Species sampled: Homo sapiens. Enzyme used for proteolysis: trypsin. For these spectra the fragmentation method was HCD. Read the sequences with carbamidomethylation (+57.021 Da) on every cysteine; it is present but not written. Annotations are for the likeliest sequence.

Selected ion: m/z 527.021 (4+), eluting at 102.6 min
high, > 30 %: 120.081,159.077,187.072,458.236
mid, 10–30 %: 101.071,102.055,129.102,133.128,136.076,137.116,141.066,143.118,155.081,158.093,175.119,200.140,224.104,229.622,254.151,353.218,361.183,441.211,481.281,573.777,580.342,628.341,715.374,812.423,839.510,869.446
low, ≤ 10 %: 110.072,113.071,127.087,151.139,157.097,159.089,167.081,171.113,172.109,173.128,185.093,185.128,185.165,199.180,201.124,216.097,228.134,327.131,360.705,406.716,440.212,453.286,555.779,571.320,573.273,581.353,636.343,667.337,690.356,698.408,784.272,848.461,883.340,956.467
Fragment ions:
mz,ion
175.119,y1 +R
361.183,y3 +GE
458.236,y4 +P
229.622,y4++
571.320,y5 +L
628.341,y6 +G
715.374,y7 +S
812.423,y8 +P
406.716,y8++
869.446,y9 +G
555.779,y12++ +GPS
187.072,b2 +GE
440.212,b5 +PGV
667.337,b8 +VGA
158.093,y1-NH3
441.211,y4-NH3
159.077,a2
127.087,internal-PG-CO
129.102,internal-GV-CO
143.118,internal-AV-CO
155.081,internal-PG
157.097,internal-GV
167.081,internal-PS-H2O
171.113,internal-AV
185.093,internal-PS
228.134,internal-VGA
254.151,internal-PGV
353.218,internal-PGVV
102.055,Imm-E
Putative IDs:
* GEPGVVGAVGTAGPSGPSGLPGER - 0.99
Monoisotopic mass: 2104.0549 Da
Explained intensity: 61%
Measured neutral mass: 2104.055 Da
Residues the ladder does not order: G1-E2, P3-V5, V6-A8, V9-A12, G13-S15, G22-E23